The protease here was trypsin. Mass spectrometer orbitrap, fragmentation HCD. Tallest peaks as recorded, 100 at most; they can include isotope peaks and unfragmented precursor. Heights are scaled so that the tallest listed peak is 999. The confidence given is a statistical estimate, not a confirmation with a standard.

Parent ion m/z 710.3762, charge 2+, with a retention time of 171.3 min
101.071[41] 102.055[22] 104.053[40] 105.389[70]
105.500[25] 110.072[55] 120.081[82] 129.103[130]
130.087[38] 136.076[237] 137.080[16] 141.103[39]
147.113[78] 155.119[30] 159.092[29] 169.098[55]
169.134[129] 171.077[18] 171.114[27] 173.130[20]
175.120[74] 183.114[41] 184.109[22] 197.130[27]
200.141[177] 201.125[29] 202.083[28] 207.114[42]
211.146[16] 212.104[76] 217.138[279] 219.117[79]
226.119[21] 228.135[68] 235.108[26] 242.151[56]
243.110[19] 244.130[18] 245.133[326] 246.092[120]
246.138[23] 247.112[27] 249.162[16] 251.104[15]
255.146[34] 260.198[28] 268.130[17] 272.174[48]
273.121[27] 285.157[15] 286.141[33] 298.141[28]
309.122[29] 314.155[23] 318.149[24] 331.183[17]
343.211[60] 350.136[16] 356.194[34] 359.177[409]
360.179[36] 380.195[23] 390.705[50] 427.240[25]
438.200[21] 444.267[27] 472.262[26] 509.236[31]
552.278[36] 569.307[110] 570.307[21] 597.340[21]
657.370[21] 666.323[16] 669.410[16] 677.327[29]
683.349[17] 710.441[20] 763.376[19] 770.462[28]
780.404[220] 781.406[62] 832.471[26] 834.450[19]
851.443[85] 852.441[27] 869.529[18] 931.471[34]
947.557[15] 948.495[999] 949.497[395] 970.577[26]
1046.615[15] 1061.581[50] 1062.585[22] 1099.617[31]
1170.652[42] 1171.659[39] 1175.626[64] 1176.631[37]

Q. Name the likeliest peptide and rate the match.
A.
  LMNLPAPNPEAPR, probability 0.99

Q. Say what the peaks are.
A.
ion	m/z
b9	948.495
b3	359.177
b9 13C	949.497
b2	245.133
a2	217.138
y7	780.404
int NL-CO	200.141
int MN	246.092
b8	851.443
int PN	212.104
y1	175.120
int NL	228.135
y11	1175.626
y7 13C	781.406
y3	343.211
int PA	169.098
y7^2+	390.705
y10	1061.581
y2	272.174
imm. M	104.053
int PA-CO	141.103
y11 13C	1176.631
b3 13C	360.179
y2-NH3	255.146
b9-NH3	931.471
int PNPEA	509.236
int PEA	298.141
b8 13C	852.441
a4	444.267
b4	472.262
int PAPN	380.195
b2 13C	246.138
y10 13C	1062.585
int PN-CO	184.109
imm. E	102.055
int PNPE	438.200
y7-NH3	763.376
y6	683.349
a3	331.183
y6-NH3	666.323
int LP	211.146

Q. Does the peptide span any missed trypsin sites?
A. None.

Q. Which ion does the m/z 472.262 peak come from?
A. m/z 472.262 corresponds to b4, i.e. the first 4 residues (LMNL), charge 1+.

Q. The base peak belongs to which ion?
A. It is b9 at m/z 948.495: the first 9 residues (LMNLPAPNP), charge 1+.